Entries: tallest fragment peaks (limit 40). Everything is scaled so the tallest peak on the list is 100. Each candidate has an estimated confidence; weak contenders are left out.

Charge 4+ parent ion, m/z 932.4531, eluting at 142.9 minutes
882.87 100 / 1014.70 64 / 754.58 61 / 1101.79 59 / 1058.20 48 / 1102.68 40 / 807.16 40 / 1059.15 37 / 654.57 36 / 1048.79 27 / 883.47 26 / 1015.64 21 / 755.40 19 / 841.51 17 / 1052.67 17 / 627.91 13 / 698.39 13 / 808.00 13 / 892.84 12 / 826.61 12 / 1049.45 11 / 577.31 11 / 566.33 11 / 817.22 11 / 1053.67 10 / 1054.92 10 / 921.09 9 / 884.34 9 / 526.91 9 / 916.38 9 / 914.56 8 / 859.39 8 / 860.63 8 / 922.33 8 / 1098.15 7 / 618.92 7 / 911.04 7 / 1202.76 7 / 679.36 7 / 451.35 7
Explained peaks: 451.35 (y1); 526.91 (y6^2); 566.33 (y2); 627.91 (b9^2); 679.36 (y3); 807.16 (b13^2); 826.61 (y4); 841.51 (b14-H2O^2); 1014.70 (y15^2); 1052.67 (y6); 1053.67 (y6 13C); 1058.20 (y16^2); 1101.79 (y17^2)
Leading candidate: [TMTpro]-DSMTVSEVTASISSPSEEDASEMPEFLDK[TMTpro]
Posterior probability: 90%
Next best: none found
Matched intensity: 37% | Bonds covered: 9 of 28 | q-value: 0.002

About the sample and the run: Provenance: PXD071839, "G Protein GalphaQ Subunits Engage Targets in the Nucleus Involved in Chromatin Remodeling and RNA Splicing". Sample: Homo sapiens. Experimental condition: strain: HEK293A; material: cells; extract: streptavidin pulldown of biotinylated proteins; multiplexed conditions: Galphaq(Q209L)-TurboID, Galphaq(wild type)-TurboID, TurboID-CaaX control. Protease for the digest: trypsin. Instrument: Orbitrap Fusion, CID. Low-resolution MS/MS; allow 0.5 m/z on fragment masses.